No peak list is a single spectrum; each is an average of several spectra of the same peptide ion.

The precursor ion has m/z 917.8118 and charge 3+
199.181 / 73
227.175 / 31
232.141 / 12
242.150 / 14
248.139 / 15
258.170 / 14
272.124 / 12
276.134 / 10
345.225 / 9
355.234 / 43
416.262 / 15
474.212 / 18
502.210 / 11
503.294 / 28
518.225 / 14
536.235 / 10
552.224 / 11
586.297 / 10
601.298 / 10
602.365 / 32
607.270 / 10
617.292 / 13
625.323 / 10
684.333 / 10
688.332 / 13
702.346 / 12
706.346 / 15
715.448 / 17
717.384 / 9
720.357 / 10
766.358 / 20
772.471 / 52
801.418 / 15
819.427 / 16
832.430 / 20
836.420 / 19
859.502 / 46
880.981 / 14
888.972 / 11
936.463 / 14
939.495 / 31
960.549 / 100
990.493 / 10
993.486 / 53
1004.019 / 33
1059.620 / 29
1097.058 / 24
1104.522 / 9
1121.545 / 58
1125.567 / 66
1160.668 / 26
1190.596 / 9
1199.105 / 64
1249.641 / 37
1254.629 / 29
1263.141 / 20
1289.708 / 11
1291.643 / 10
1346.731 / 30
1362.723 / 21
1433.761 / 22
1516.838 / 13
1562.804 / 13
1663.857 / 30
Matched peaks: 199.181 -> a2, 227.175 -> b2, 242.150 -> int(IQ), 248.139 -> int(QF-28), 276.134 -> int(QF), 355.234 -> b3, 552.224 -> y4, 625.323 -> y11^2, 717.384 -> y13^2, 766.358 -> y6, 832.430 -> y15^2, 888.972 -> y16^2, 936.463 -> y8, 939.495 -> y17^2, 993.486 -> y9, 1004.019 -> y18^2, 1097.058 -> y19^2, 1104.522 -> y10-17, 1121.545 -> y10, 1125.567 -> y20^2, 1190.596 -> y21-17^2, 1199.105 -> y21^2, 1249.641 -> y11, 1263.141 -> y22^2, 1362.723 -> y12, 1433.761 -> y13, 1562.804 -> y14, 1663.857 -> y15
Peptide call: LIQFGWETITEALKQGGITLMMDR [near certain, 99%]
PTMs: none
Monoisotopic mass: 2750.4135 Da
Bonds covered: 17 of 23
Protein match: Ketol-acid reductoisomerase (NADP(+)) (ilvC, P05793)
Location: 253-276
Stretches of unproven order: G17-I18, T19-L20, M21-R24

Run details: Biological source: Escherichia coli. Precursors were fragmented using HCD.